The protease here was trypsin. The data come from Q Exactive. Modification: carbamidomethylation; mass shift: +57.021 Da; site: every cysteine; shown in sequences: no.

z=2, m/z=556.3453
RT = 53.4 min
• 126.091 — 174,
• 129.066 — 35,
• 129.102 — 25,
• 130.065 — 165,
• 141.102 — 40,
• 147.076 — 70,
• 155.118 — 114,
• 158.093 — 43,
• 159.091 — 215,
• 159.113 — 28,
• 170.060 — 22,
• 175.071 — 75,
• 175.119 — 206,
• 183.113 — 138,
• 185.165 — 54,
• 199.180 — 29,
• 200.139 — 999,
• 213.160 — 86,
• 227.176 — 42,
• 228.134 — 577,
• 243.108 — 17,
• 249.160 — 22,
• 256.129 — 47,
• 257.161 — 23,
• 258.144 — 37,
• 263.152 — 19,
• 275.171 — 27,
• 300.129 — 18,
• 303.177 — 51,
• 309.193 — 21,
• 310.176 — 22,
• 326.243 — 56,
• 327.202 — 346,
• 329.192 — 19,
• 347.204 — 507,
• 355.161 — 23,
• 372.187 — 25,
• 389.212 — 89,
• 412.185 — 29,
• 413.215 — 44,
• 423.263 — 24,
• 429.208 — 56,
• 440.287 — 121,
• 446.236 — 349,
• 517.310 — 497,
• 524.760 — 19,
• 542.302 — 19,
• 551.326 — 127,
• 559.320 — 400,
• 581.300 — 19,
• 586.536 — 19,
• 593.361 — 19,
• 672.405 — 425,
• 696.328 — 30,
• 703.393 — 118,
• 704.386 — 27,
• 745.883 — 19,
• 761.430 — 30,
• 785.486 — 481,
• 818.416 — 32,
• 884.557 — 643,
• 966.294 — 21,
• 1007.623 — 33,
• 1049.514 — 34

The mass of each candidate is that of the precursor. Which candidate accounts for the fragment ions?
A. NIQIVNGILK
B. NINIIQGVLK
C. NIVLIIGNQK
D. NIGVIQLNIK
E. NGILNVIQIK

C, peptide NIVLIIGNQK. Count of matched b and y ions: 2 for A, 2 for B, 10 for C, 2 for D and 0 for E.

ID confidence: 0.99
Explained peaks: y2 +QK = 275.171, y3 +N = 389.212, y4 +G = 446.236, y5 +I = 559.320, y6 +I = 672.405, y7 +L = 785.486, y8 +V = 884.557, b2 +NI = 228.134, b3 +V = 327.202, b4 +L = 440.287, y1-H2O = 129.102, y2-H2O = 257.161, y2-NH3 = 258.144, y3-NH3 = 372.187, y4-NH3 = 429.208, b3-H2O = 309.193, b3-NH3 = 310.176, b4-NH3 = 423.263, a2 = 200.139, internal-IV-CO = 185.165, internal-LI-CO = 199.180, internal-IV = 213.160, internal-LI = 227.176, internal-NQ = 243.108, internal-GNQ = 300.129, internal-IVL = 326.243, internal-IGNQ = 413.215